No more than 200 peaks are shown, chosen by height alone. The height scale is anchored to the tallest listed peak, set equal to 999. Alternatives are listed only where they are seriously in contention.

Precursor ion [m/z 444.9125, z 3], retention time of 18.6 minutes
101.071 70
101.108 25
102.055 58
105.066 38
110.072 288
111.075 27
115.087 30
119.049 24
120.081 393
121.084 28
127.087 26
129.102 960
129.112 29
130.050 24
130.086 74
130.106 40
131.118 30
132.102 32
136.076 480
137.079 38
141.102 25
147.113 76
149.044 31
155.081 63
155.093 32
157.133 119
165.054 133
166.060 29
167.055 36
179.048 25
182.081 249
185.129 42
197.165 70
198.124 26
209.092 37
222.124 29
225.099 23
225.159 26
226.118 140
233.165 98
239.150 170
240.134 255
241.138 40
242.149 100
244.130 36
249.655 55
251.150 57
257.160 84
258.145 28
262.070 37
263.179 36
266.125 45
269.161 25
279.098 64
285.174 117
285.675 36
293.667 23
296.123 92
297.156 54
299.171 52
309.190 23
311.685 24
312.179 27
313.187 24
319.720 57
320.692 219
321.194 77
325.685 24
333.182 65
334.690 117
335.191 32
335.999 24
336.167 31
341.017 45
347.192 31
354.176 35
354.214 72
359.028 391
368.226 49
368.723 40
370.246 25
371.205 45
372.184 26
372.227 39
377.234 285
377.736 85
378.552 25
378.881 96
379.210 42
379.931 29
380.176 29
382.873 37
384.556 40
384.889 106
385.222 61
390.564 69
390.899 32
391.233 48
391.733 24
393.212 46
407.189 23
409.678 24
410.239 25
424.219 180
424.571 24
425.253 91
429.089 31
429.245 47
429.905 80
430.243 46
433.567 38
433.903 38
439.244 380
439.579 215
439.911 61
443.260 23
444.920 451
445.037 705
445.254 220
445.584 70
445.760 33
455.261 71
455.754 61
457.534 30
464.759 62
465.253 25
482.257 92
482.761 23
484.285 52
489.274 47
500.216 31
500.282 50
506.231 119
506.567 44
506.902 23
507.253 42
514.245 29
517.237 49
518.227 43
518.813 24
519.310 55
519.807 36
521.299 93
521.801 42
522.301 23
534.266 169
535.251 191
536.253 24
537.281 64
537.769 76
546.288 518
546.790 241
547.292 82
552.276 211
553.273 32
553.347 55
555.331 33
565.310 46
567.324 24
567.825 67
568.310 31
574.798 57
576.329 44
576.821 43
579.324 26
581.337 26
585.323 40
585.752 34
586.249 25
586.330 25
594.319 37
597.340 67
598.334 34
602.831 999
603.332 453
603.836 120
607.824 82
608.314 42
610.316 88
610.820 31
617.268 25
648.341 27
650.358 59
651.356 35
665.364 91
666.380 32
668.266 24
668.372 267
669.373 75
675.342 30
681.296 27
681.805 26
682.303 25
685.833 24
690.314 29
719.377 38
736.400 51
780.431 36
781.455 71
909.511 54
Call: DKKGPAAIQKNY
Assignment confidence: 98%
Molecular formula: C59H97N17O18; Calculated mass: 1331.7197 Da; Mass error: -3.1 ppm; Cleavages seen: 9 of 11; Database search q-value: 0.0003; Neutral mass: 1331.716 Da; Residues the ladder does not order: D1-K2, P5-A6
Assignments: Y immonium at 136.076 | p-NH3+++ at 439.244 | b7+ at 668.372 | PAA internal at 240.134 | y1+ at 182.081 | p-NH3+++ M+1 at 439.579 | y4+ at 552.276 | y4-NH3+ at 535.251 | y3+ at 424.219 | y4-H2O+ at 534.266 | b2-H2O+ at 226.118 | b7++ at 334.690 | y2+ at 296.123 | y5+ at 665.364 | b7+ M+1 at 669.373 | b3-H2O+ at 354.214 | b9++ at 455.261 | b8+ at 781.455 | Q immonium at 101.071 | b6+ at 597.340 | b11-NH3++ at 567.825 | y5++ at 333.182 | y2-NH3+ at 279.098 | p-NH3+++ M+2 at 439.911 | b7-H2O+ at 650.358 | b10++ at 519.310 | b9+ at 909.511 | GPAA internal at 297.156 | b6++ at 299.171 | IQKN internal at 484.285 | y6+ at 736.400 | b8++ at 391.233 | b4+ at 429.245 | QKN internal at 371.205 | b11++ at 576.329 | PAA internal M+1 at 241.138 | b3+ at 372.227 | Y immonium M+1 at 137.079 | y6-NH3+ at 719.377 | b2+ at 244.130 | b10++ M+1 at 519.807 | b7-H2O+ M+1 at 651.356 | b7++ M+1 at 335.191 | y5-NH3+ at 648.341 | b6-H2O+ at 579.324 | K immonium at 101.108 | IQK internal at 370.246 | b11-H2O++ at 567.324 | y4-NH3+ M+1 at 536.253 | AIQ internal at 313.187 | b7-H2O++ at 325.685 | b8++ M+1 at 391.733 | y3-NH3+ at 407.189

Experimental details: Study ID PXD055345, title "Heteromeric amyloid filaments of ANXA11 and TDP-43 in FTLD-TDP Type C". Taxonomy: Homo sapiens. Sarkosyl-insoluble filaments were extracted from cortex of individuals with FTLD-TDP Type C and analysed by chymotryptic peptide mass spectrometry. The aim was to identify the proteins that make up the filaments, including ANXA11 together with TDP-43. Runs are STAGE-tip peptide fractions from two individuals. The sample: material: prefrontal cortex, sarkosyl-insoluble filament extract; clinical group: FTLD-TDP type C; extract: sarkosyl-insoluble, chymotrypsin digest; fraction: 1. Enzyme: chymotrypsin. Mass spectrometer: Q Exactive Plus. Fragmentation method: HCD.